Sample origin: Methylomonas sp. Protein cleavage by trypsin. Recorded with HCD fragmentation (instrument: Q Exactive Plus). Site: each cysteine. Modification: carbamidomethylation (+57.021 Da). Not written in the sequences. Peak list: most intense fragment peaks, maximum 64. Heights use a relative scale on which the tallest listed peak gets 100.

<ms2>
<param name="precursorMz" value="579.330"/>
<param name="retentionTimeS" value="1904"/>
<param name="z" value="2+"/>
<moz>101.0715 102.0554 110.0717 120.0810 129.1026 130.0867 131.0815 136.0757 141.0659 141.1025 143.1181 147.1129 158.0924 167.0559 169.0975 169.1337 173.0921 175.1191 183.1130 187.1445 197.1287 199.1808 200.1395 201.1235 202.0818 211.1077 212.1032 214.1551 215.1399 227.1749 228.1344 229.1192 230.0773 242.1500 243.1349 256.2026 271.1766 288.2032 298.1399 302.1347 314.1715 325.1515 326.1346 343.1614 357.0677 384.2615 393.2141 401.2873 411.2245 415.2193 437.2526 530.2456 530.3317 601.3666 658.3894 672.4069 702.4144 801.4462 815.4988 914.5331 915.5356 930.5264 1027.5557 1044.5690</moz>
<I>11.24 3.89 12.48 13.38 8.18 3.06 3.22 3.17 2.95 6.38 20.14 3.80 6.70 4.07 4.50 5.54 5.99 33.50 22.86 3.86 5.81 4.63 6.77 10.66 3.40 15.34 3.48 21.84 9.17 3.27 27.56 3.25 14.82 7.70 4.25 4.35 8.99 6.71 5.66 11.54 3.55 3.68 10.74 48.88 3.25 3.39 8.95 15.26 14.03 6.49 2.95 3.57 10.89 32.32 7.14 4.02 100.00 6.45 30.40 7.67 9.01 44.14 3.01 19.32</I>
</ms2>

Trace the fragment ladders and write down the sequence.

The precursor appears at m/z 579.330 with charge 2+; its neutral mass is 1156.645 Da.

Series: y; read from: C-terminus; start: water plus a proton (19.018):
y1 175.1191: +156.1013 = R
y2 288.2032: +113.0841 = L/I
y3 401.2873: +113.0841 = L/I
y4 530.3317: +129.0444 = E
y5 601.3666: +71.0349 = A
y6 702.4144: +101.0478 = T
y7 815.4988: +113.0844 = L/I
y8 930.5264: +115.0276 = D
y9 1044.5690: +114.0426 = N
Last y ion to whole peptide (MH+): 113.08 = L/I

b series, read from the N-terminus, starting from a proton (1.007):
b2 228.1344: +227.1271 = maybe A + R, or L/I + N, or Q + V; order not shown
b3 343.1614: +115.0270 = D

Spectrum assigned to LNDITAEILR (calc. 1156.645 Da). Note that the steps do not separate L from I.

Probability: 99%
Peak identities: 102.0554 E immonium; 158.0924 y1-NH3; 173.0921 int TA; 175.1191 y1; 187.1445 int IT-CO; 197.1287 int IT-H2O; 199.1808 int IL-CO; 200.1395 a2; 201.1235 int DI-CO; 202.0818 int ND-CO; 211.1077 b2-NH3; 215.1399 int IT; 227.1749 int IL; 228.1344 b2; 229.1192 int DI; 230.0773 int ND; 243.1349 int EI; 271.1766 y2-NH3; 288.2032 y2; 302.1347 int TAE; 314.1715 int AEI; 325.1515 b3-H2O; 326.1346 b3-NH3; 343.1614 b3; 384.2615 y3-NH3; 401.2873 y3; 415.2193 int ITAE; 530.3317 y4; 601.3666 y5; 702.4144 y6; 815.4988 y7; 930.5264 y8; 1044.5690 y9